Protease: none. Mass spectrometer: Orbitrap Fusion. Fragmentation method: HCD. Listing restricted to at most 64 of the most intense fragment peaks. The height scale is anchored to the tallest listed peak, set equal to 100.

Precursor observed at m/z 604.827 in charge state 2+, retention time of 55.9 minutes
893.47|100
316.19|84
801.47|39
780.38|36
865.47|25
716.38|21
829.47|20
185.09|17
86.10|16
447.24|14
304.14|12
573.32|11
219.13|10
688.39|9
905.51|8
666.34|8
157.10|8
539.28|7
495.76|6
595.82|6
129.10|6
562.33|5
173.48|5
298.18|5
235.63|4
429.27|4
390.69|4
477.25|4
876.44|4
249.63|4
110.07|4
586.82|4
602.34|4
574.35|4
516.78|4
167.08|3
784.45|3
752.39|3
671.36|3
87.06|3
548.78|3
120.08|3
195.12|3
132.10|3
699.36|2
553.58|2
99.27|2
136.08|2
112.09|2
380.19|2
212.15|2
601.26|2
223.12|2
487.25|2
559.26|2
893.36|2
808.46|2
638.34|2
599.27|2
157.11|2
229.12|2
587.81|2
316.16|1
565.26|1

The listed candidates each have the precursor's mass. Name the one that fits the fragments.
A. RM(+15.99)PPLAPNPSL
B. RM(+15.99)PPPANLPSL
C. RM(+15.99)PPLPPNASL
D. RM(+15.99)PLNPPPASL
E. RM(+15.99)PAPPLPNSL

Which one? B, RM(+15.99)PPPANLPSL. Matched b and y ions per candidate: 10 for A, 14 for B, 7 for C, 7 for D and 8 for E.

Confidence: very high, 99%
Marked peaks: 132.10: y1, 219.13: y2, 316.19: y3, 429.27: y4, 808.46: y8, 905.51: y9, 304.14: b2, 666.34: b6, 780.38: b7, 390.69: b7^2+, 893.47: b8, 447.24: b8^2+, 495.76: b9^2+, 539.28: b10^2+, 298.18: y3-H2O, 602.34: b6-CH4SO, 716.38: b7-CH4SO, 829.47: b8-CH4SO, 876.44: b8-NH3, 487.25: b9-NH3^2+, 638.34: a6, 752.39: a7, 865.47: a8, 595.82: p-H2O^2+, 157.10: internal PS-CO, 167.08: internal PS-H2O, 185.09: internal PS, 380.19: internal PPAN, 477.25: internal PPPAN, 86.10: immonium L/I, 87.06: immonium N, 112.09: immonium R-NH3